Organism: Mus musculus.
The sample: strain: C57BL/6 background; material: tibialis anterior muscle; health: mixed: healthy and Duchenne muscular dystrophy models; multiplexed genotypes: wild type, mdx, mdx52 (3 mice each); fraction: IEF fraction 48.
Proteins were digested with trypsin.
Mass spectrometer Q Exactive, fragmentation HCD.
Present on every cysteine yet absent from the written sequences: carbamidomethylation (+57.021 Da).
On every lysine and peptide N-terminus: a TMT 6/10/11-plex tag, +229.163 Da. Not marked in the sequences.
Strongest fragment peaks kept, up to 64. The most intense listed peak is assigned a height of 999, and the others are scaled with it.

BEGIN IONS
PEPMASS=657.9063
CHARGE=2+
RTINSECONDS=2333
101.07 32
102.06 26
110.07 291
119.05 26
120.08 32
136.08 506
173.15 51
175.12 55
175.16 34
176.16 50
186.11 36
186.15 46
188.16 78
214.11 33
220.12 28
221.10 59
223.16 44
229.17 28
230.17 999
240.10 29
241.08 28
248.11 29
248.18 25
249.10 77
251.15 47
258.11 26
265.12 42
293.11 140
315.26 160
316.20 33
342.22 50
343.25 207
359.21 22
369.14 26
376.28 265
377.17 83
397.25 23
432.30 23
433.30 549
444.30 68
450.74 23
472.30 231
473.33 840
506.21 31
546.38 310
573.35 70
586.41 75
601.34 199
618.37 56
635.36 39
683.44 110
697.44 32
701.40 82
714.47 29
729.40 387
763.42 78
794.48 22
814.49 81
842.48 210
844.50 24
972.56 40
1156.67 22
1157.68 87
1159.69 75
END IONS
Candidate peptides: {"LEEQLPK": "99%"}
Modifications: only the fixed ones
Formula: C54[13C]8H105N11[15N]2O17
Precursor error: +1.5 ppm
Share of listed intensity explained: 53%
Bond coverage: 6 of 6
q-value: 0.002
Protein: Maestro heat-like repeat-containing protein family member 1 (Mroh1, E0CZ22)
Observed mass: 1313.798 Da
Order not shown by the fragments: none
Fragment annotation: 376.28 y(1); 473.33 y(2); 586.41 y(3); 714.47 y(4); 972.56 y(6); 343.25 b(1); 472.30 b(2); 601.34 b(3); 729.40 b(4); 842.48 b(5); 697.44 y(4)-NH3; 315.26 a(1); 444.30 a(2); 573.35 a(3); 701.40 a(4); 814.49 a(5); 101.07 Imm-Q; 102.06 Imm-E; 230.17 whole tag